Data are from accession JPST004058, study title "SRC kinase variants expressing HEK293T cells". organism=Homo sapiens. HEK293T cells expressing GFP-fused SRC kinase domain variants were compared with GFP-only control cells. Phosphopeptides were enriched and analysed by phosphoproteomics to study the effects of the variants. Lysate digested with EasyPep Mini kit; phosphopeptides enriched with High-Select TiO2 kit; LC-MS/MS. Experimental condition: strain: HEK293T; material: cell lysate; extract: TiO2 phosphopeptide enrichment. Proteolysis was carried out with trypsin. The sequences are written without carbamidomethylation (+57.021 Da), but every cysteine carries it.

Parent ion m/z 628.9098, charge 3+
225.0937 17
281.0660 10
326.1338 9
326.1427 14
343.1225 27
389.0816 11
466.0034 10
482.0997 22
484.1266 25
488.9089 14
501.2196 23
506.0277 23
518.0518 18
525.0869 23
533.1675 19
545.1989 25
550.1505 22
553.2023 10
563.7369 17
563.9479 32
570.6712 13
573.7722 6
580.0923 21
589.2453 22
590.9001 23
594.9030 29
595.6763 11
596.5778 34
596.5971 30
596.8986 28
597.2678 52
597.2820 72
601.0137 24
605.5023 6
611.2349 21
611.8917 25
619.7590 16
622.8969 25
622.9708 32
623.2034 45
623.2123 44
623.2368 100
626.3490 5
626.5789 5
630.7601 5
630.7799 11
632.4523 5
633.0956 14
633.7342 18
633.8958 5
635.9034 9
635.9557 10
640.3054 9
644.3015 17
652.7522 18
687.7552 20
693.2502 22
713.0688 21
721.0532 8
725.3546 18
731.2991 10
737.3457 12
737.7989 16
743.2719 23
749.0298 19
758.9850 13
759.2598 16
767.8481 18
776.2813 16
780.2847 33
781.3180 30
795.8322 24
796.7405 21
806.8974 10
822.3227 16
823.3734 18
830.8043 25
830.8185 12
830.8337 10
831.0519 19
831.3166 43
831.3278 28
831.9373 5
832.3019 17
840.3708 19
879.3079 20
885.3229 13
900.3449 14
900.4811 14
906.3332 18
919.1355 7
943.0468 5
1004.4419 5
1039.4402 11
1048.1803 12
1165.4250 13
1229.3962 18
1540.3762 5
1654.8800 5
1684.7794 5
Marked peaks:
b2 225.0937
b3 326.1427
y4 501.2196
precursor-H2O^3 622.8969
y9^2 623.2034
precursor-NH3^3 623.2368
b6 640.3054
b7 737.3457
y11-NH3^2 743.2719
y6-NH3 759.2598
y6 776.2813
y12^2 780.2847
y13^2 830.8043
b13-H2O^2 832.3019
Candidates, best first:
  SHTGEKPY[Phospho]ECDHCGK	0.90
Mods: phosphorylation on Y8
Theoretical neutral mass: 1883.6968 Da
Error: +5.7 ppm
Matched intensity: 20%
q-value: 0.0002